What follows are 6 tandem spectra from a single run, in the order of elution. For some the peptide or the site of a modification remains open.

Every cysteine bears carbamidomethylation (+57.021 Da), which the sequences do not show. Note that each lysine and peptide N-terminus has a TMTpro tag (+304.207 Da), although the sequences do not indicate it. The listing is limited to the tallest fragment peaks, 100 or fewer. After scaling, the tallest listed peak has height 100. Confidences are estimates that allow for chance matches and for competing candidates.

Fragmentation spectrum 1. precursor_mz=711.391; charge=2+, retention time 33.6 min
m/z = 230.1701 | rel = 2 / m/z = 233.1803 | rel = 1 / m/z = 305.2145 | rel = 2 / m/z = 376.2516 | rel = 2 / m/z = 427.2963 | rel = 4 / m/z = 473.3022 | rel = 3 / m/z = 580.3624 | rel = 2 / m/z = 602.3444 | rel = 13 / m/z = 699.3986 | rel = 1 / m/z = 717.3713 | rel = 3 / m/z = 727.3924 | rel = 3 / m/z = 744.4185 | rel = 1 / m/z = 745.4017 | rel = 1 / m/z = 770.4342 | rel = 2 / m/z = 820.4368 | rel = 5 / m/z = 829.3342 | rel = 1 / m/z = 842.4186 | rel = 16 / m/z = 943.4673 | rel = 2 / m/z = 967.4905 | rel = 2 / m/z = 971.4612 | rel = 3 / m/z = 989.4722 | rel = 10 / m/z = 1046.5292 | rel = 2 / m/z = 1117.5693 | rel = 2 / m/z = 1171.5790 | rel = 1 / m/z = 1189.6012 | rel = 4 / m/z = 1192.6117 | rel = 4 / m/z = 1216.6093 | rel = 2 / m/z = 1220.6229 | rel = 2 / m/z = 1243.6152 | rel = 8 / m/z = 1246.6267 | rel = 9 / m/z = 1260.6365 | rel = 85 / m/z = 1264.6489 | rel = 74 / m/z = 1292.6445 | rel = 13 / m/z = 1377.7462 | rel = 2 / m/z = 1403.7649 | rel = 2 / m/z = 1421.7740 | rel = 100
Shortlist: {"ATVEDEK, carrying a sodium ion in place of a proton (+21.982 Da) at an undetermined site": "40%"}
Peaks accounted for:
305.2145 → intact tag
376.2516 → b1
602.3444 → y2
717.3713 → y3
820.4368 → b5
943.4673 → a6
971.4612 → b6
1046.5292 → y6
1421.7740 → precursor

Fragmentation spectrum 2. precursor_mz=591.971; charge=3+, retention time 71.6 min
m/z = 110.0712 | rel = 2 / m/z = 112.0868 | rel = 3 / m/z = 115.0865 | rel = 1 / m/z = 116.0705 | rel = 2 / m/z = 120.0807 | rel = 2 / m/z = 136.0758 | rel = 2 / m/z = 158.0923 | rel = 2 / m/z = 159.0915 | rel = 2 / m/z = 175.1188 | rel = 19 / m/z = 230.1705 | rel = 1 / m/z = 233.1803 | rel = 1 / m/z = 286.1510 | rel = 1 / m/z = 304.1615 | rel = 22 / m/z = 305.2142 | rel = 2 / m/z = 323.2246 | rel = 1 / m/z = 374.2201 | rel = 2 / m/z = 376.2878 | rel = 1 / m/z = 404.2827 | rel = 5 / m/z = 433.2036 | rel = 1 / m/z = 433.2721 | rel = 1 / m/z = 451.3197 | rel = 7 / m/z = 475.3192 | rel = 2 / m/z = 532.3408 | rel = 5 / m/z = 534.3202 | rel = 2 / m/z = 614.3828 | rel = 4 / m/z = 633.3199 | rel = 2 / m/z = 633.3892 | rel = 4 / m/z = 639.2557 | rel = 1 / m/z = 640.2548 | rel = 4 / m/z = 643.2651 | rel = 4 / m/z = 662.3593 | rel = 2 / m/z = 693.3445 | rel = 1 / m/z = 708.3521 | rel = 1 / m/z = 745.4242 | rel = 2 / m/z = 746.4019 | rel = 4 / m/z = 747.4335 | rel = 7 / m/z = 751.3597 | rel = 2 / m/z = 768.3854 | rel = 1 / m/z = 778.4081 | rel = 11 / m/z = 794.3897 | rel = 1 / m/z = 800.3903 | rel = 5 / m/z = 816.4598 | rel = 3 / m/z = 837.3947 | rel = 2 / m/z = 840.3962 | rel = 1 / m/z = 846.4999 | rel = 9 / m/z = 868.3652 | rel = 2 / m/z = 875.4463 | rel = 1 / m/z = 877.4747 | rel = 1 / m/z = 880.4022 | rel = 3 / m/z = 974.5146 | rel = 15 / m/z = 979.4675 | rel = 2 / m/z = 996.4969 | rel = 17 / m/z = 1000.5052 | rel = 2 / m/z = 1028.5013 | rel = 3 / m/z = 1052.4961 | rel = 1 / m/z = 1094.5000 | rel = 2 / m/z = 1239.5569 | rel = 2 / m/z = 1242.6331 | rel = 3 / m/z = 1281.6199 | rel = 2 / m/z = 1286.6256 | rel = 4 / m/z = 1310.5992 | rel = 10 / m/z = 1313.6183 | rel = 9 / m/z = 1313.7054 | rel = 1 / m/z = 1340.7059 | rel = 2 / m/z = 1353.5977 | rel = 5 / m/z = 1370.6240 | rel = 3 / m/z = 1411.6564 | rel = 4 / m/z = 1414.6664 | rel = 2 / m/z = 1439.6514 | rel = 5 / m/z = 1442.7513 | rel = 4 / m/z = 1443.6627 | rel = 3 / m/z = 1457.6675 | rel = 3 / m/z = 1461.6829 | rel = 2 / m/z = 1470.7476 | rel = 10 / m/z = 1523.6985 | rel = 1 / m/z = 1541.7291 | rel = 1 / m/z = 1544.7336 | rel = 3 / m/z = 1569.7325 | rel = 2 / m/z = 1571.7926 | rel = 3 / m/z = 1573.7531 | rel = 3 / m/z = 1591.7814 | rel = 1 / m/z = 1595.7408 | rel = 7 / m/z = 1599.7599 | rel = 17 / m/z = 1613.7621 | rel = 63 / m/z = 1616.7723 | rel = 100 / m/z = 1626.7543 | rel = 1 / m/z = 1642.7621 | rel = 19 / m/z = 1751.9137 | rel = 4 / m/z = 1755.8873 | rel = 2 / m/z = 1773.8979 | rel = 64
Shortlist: {"VAGMDVELTVEER plus a sodium ion in place of a proton (+21.982 Da), site not determined": "90%"}
Species: Rattus norvegicus
Peaks accounted for:
112.0868 → imm R-NH3
158.0923 → y1-NH3
175.1188 → y1
286.1510 → y2-H2O
304.1615 → y2
305.2142 → intact tag
376.2878 → a1
404.2827 → b1
433.2036 → y3
475.3192 → b2
532.3408 → b3
633.3199 → y5
746.4019 → y6
778.4081 → b5
877.4747 → b6
880.4022 → y7-NH3
979.4675 → y8-NH3
996.4969 → y8
1000.5052 → a7
1028.5013 → b7
1094.5000 → y9-NH3
1242.6331 → b9
1353.5977 → y12-NH3
1370.6240 → y12
1442.7513 → a11
1470.7476 → b11
1773.8979 → precursor

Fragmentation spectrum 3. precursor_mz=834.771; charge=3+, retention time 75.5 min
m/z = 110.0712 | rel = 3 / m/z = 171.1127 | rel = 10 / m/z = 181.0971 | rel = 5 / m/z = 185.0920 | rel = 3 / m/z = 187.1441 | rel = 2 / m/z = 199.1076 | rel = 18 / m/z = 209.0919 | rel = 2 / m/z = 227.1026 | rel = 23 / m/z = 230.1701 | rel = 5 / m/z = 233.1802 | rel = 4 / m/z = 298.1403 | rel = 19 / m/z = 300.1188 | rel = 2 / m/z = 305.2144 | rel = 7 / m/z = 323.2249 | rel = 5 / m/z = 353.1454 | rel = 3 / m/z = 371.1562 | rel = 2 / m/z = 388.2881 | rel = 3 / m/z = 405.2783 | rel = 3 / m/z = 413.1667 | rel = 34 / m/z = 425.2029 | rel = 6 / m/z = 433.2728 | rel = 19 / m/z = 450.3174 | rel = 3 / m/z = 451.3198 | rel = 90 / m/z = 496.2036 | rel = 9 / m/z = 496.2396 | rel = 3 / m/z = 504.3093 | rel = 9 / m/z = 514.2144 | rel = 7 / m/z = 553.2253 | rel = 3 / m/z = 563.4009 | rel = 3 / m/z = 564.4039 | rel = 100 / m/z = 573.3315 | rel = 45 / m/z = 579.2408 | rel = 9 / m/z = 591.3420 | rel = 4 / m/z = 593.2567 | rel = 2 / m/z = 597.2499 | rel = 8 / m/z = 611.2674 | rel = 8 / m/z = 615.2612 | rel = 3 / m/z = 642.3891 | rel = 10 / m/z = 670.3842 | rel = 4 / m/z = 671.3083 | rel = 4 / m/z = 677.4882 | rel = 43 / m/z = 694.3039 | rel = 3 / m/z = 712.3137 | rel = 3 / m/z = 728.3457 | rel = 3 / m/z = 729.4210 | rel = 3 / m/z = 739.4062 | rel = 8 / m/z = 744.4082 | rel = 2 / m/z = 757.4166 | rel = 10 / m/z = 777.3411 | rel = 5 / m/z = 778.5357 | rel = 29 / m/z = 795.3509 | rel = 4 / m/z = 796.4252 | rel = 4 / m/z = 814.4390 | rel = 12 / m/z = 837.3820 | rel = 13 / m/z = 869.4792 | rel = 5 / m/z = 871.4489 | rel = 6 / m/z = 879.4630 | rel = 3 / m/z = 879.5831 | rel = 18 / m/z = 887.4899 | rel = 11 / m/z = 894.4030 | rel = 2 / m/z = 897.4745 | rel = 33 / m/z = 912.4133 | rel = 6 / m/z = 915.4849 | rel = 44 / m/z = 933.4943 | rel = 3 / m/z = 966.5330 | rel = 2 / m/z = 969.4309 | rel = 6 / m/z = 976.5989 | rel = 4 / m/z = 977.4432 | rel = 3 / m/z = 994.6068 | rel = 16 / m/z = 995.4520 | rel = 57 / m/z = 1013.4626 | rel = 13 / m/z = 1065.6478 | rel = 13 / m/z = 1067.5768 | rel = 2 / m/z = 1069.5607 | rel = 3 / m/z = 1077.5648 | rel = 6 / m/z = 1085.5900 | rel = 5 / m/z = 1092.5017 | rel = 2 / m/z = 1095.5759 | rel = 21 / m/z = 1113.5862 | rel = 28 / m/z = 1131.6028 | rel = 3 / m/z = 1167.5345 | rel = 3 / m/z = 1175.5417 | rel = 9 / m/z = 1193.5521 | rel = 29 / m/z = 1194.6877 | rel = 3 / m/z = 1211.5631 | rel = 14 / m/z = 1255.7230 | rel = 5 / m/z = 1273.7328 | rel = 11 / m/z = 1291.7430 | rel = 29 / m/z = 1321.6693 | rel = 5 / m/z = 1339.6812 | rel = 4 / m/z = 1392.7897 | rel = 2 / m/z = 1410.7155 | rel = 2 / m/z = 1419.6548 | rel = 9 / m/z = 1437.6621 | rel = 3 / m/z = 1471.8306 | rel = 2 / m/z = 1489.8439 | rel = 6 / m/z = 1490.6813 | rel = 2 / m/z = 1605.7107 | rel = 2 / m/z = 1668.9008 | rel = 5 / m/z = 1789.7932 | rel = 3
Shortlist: {"QAS(ph)PSGTPTPEADTTLLK": "99%"}
Chemical formula: C93[13C]14H179N22[15N]4O39P
Species: Rattus norvegicus
Peaks accounted for:
171.1127 → internal TP-CO
181.0971 → internal TP-H2O
185.0920 → internal PS
199.1076 → internal TP
209.0919 → internal PE-H2O
227.1026 → internal PE
298.1403 → internal PEA
305.2144 → intact tag
405.2783 → a1
413.1667 → internal PEAD
425.2029 → internal PTPE
433.2728 → b1
451.3198 → y1
496.2396 → internal PTPEA
504.3093 → b2
514.2144 → internal PEADT
564.4039 → y2
573.3315 → b3-H3PO4
611.2674 → internal PTPEAD
615.2612 → internal PEADTT
670.3842 → b4-H3PO4
671.3083 → b3
677.4882 → y3
757.4166 → b5-H3PO4
778.5357 → y4
814.4390 → b6-H3PO4
837.3820 → b5-H2O
879.5831 → y5
894.4030 → b6-H2O
912.4133 → b6
915.4849 → b7-H3PO4
976.5989 → y6-H2O
994.6068 → y6
995.4520 → b7-H2O
1013.4626 → b7
1065.6478 → y7
1092.5017 → b8-H2O
1113.5862 → b9-H3PO4
1193.5521 → b9-H2O
1194.6877 → y8
1211.5631 → b9
1273.7328 → y9-H2O
1291.7430 → y9
1339.6812 → b11-H3PO4
1392.7897 → y10
1410.7155 → b12-H3PO4
1419.6548 → b11-H2O
1437.6621 → b11
1471.8306 → y11-H2O
1489.8439 → y11
1490.6813 → b12-H2O
1605.7107 → b13-H2O

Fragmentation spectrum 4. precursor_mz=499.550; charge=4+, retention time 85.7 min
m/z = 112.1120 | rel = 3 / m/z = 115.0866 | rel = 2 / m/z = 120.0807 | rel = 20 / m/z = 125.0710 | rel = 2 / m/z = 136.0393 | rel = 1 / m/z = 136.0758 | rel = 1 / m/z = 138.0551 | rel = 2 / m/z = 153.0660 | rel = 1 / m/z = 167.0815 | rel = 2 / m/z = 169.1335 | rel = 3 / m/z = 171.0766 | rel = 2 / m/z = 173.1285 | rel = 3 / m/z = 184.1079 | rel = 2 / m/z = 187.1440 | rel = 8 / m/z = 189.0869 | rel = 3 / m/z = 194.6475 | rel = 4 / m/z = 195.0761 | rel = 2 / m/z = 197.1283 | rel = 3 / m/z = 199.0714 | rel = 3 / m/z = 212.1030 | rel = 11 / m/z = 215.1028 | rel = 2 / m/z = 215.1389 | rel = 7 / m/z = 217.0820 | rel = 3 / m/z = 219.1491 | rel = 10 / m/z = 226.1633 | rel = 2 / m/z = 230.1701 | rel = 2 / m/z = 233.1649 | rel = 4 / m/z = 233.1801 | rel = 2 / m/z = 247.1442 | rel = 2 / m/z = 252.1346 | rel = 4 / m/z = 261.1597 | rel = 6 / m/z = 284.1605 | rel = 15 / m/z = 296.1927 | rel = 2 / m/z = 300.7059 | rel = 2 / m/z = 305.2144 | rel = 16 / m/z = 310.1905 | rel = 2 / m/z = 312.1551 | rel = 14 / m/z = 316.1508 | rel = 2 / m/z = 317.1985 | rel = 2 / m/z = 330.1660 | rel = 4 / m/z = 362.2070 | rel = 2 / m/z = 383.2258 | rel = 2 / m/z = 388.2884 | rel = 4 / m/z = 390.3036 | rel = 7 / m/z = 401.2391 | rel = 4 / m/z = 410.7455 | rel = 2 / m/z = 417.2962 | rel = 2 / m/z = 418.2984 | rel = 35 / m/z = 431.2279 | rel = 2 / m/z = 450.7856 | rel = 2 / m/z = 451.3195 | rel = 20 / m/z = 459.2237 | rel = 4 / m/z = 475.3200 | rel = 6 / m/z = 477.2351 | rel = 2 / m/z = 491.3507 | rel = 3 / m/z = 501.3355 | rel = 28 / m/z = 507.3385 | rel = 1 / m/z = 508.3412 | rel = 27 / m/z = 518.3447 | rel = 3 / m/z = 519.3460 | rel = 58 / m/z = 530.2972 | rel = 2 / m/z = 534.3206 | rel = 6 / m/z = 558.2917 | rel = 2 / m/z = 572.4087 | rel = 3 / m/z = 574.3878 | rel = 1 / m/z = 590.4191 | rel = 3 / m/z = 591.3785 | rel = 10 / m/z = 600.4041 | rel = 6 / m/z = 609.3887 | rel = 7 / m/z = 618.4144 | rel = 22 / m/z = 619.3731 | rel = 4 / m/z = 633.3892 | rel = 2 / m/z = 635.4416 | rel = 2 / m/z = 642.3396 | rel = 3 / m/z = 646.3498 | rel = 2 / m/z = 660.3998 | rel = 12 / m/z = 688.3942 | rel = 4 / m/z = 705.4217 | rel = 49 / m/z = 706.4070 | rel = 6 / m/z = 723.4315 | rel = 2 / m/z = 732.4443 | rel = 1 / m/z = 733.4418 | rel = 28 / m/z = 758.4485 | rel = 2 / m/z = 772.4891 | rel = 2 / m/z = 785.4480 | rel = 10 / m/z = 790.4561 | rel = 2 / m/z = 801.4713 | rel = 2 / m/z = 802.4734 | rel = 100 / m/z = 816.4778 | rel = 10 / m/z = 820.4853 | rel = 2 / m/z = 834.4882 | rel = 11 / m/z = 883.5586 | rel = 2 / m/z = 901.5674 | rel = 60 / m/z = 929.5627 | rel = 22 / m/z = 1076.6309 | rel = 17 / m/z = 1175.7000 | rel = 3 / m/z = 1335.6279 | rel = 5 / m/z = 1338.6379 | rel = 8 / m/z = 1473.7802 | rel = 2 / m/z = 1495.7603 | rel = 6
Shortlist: {"LTVDT(-h2o)IFVPNTGK": "35%", "LTVDTIFVPNT(-h2o)GK": "20%"}
These differ only in where the modification sits.
Peaks accounted for, assuming the first:
120.0807 → imm F
169.1335 → internal T(-h2o)I-CO
171.0766 → internal DT(-h2o)-CO
184.1079 → internal PN-CO
197.1283 → internal T(-h2o)I
199.0714 → internal DT(-h2o)
212.1030 → internal PN
215.1028 → internal VD
219.1491 → internal FV-CO
226.1633 → y1²⁺
233.1649 → internal IF-CO
247.1442 → internal FV
261.1597 → internal IF
296.1927 → y3-H2O²⁺
305.2144 → intact tag
312.1551 → internal DT(-h2o)I
316.1508 → internal TVD
390.3036 → a1
410.7455 → y5²⁺
418.2984 → b1
451.3195 → y1
459.2237 → internal DT(-h2o)IF
491.3507 → a2
501.3355 → b2-H2O
508.3412 → y2
519.3460 → b2
590.4191 → a3
591.3785 → y3-H2O
600.4041 → b3-H2O
609.3887 → y3
618.4144 → b3
705.4217 → y4-H2O
706.4070 → y4-NH3
723.4315 → y4
733.4418 → b4
802.4734 → y5-H2O
816.4778 → b5
820.4853 → y5
901.5674 → a6
929.5627 → b6
1076.6309 → b7
1175.7000 → b8

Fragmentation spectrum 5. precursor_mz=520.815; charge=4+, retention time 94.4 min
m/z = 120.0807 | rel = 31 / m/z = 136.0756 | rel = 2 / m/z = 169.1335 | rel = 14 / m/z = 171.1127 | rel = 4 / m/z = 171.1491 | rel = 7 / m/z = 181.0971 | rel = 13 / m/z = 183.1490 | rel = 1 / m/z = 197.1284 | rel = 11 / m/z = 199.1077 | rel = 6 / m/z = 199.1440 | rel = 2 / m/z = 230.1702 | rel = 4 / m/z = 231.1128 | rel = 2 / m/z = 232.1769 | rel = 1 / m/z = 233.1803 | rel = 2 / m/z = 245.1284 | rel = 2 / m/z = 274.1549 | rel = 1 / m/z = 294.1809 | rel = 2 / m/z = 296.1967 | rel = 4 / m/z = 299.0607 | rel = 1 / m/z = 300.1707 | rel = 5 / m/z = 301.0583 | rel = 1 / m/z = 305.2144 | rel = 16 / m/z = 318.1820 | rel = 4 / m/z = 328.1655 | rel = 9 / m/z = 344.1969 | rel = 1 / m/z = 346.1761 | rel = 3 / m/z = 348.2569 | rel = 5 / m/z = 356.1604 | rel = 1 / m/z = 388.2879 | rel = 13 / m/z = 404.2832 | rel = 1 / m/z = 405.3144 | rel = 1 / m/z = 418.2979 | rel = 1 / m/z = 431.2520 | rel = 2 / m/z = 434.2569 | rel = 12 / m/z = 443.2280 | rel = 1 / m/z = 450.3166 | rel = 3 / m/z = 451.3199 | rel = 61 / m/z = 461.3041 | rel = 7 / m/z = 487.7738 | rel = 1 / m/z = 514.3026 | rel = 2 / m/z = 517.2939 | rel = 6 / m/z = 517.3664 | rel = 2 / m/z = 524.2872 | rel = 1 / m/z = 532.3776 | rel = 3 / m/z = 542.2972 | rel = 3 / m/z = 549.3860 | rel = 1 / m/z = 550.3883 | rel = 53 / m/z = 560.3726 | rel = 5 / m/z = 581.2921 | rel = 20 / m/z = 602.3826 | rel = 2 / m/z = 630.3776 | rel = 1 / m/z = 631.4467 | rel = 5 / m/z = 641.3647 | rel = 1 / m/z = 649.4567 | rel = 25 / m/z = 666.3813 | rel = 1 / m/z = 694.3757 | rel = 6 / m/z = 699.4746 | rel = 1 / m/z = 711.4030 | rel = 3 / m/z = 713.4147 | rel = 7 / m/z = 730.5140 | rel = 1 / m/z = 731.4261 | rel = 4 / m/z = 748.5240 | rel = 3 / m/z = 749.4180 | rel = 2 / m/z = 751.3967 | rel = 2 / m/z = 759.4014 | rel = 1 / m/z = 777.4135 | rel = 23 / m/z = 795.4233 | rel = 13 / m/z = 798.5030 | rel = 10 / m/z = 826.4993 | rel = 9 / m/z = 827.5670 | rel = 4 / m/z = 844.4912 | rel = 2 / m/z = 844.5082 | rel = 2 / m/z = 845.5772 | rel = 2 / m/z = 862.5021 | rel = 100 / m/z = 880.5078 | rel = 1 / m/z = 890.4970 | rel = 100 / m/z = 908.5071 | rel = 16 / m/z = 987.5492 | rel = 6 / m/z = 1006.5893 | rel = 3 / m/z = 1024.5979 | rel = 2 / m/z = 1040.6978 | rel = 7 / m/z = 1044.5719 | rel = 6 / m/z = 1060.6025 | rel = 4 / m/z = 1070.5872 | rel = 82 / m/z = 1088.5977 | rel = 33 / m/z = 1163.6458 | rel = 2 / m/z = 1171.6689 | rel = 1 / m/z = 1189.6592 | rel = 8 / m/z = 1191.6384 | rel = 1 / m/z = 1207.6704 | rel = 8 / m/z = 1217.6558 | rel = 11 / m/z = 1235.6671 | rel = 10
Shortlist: unassigned

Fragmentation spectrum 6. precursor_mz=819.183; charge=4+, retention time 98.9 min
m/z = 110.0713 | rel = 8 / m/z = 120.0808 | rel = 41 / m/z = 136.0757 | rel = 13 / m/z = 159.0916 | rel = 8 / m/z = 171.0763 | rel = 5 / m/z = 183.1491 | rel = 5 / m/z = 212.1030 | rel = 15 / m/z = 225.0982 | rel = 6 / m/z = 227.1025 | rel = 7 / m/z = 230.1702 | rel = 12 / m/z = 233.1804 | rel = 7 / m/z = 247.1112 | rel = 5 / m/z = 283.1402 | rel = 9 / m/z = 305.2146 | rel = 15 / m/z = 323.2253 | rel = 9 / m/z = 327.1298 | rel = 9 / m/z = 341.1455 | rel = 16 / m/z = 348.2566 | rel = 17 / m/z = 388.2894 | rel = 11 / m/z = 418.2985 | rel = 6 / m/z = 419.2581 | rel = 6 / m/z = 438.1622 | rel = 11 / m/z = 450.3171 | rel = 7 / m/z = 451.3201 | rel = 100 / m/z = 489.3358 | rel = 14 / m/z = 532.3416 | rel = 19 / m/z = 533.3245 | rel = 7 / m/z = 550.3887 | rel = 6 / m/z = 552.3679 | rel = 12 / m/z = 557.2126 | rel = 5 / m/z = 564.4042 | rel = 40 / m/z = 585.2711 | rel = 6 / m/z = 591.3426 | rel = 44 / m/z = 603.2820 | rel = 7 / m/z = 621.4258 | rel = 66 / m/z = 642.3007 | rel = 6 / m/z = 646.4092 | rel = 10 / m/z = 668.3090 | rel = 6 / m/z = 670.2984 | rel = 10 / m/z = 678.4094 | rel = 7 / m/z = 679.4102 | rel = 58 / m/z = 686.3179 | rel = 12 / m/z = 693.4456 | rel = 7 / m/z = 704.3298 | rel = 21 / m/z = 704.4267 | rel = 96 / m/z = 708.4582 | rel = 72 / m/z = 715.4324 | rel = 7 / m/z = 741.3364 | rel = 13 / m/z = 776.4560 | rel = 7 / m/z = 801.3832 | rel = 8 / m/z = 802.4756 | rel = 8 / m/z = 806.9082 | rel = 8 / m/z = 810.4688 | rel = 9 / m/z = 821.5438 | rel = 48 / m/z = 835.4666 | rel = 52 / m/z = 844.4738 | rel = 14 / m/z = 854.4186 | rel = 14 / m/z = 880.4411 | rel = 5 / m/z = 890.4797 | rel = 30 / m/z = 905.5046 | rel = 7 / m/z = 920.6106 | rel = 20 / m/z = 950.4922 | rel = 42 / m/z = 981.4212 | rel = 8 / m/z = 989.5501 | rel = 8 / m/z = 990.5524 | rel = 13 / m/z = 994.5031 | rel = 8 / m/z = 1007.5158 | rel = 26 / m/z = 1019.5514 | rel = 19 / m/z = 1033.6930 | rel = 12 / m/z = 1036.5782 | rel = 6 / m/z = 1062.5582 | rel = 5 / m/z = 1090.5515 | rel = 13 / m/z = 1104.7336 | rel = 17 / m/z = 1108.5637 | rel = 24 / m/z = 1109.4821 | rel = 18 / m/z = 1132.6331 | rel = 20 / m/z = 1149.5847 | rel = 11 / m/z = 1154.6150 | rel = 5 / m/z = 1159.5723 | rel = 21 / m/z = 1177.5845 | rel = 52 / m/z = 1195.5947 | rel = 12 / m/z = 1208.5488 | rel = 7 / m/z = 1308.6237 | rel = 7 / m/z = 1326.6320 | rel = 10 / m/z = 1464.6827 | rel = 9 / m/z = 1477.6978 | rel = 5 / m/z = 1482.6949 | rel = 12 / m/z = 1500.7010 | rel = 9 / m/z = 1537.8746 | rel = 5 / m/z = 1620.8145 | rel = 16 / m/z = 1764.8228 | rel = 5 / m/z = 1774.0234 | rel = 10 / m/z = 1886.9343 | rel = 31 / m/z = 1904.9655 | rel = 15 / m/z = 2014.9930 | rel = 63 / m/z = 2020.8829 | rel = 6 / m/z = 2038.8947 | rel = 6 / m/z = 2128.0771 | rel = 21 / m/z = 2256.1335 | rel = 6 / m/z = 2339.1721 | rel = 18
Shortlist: {"GTQLMN(deam)GTSMSSPNACGGIALVLSGLK": "99%"}
Chemical formula: C126[13C]14H239N33[15N]4O45S3
Species: Rattus norvegicus
Peaks accounted for:
212.1030 → internal PN
283.1402 → internal PNA
305.2146 → intact tag
451.3201 → y1
557.2126 → internal PNACGG
564.4042 → y2
591.3426 → b3
621.4258 → y3
704.4267 → b4
708.4582 → y4
821.5438 → y5
835.4666 → b5
920.6106 → y6
950.4922 → b6
1007.5158 → b7
1033.6930 → y7
1090.5515 → b8-H2O
1104.7336 → y8
1108.5637 → b8
1177.5845 → b9-H2O
1195.5947 → b9
1308.6237 → b10-H2O
1326.6320 → b10
1482.6949 → b12-H2O
1500.7010 → b12
1764.8228 → b15-H2O
1774.0234 → y15
2038.8947 → b18-H2O

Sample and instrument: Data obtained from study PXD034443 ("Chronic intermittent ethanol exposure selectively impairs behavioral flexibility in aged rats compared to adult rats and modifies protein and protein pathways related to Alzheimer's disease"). Taxonomy: Rattus norvegicus. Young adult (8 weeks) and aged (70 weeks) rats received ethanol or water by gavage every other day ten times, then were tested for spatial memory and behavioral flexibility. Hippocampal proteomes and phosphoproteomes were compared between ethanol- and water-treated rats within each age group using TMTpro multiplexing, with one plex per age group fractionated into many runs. Conditions of this sample: material: hippocampus; time: aged (70 weeks old at start); tmt mix: ethanol gavage and water gavage rats; fraction: 15. The proteins had been digested by trypsin. The instrument was Q Exactive HF.